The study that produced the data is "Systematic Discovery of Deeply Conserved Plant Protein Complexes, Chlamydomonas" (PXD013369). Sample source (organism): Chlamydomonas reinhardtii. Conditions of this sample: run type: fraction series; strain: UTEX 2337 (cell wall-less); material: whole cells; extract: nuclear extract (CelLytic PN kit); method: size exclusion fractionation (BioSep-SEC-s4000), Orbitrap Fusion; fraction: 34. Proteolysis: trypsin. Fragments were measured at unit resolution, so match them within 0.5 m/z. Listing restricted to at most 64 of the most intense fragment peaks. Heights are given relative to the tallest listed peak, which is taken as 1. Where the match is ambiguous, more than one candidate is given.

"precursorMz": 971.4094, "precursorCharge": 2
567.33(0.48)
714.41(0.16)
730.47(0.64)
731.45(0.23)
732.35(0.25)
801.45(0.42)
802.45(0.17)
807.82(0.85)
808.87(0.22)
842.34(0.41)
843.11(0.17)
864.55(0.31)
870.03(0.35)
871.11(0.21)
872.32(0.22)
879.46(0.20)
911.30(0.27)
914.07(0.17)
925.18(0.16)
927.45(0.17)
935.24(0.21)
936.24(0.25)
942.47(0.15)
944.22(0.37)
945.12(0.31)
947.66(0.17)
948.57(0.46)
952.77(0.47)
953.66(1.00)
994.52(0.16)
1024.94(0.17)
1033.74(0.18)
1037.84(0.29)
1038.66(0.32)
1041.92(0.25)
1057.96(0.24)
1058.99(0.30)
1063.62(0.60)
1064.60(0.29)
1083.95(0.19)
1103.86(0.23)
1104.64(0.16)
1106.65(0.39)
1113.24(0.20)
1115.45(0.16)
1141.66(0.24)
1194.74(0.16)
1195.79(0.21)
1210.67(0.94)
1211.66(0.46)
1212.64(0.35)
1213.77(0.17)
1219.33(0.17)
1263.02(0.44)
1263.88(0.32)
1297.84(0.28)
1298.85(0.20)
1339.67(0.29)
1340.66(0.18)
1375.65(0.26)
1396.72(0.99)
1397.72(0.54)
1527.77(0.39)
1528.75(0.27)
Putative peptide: VDAEMGEFDFAYGSFEK
Probability: 0.99
Alternative assignments: n/a
Modified residues: none | Elemental formula: C88H120N18O30S | Mass error: -4.9 ppm | Protein: Carbonic anhydrase (CAH3, Q39588) | Residues: 110-126 | Species: Chlamydomonas reinhardtii | Residues whose order the peaks leave open: V1-D2, A3-E4, G13-K17
Fragment ions: 1396.72 y12; 1210.67 y10; 730.47 y6; 1063.62 y9; 1397.72 y12 M+1; 567.33 y5; 948.57 y8; 1211.66 y10 M+1; 801.45 y7; 1527.77 y13; 864.55 y15(2+); 1064.60 y9 M+1; 1339.67 y11; 1528.75 y13 M+1; 1375.65 b12; 732.35 b7; 1141.66 b10; 731.45 y6 M+1; 879.46 b8; 1340.66 y11 M+1; 802.45 y7 M+1; 714.41 b7-18; 994.52 b9